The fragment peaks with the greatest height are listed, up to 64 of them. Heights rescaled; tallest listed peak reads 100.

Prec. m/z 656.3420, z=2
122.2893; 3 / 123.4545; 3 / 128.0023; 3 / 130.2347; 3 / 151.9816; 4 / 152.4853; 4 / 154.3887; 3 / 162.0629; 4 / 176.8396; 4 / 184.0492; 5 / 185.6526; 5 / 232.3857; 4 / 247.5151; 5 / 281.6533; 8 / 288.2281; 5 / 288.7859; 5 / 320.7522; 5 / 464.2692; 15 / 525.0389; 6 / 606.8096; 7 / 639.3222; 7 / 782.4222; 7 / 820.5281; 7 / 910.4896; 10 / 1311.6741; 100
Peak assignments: 782.42 y7, 910.49 y8 +Q, 606.81 y11(2+) +SNT, 1311.67 p
Likeliest peptide: VSNTQTHQVAAR
Estimated probability: 90%
Modifications: none; Molecular formula: C53H90N20O19; Calculated mass: 1310.6691 Da; Matched intensity: 54%; Backbone bonds with an ion: 3 of 11; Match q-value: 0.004; Precursor neutral mass: 1310.669 Da; Order not fixed by the main ion series: S2-T4, T6-R12

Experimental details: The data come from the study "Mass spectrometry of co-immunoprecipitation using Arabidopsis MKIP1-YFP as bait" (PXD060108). The sample was taken from Arabidopsis thaliana. Recorded for this sample: strain: Col-0; extract: anti-YFP co-immunoprecipitate. Peptides were produced with trypsin as the protease. The measurements were made on Q Exactive. Charge deconvolution was applied to those fragments whose charge was readable.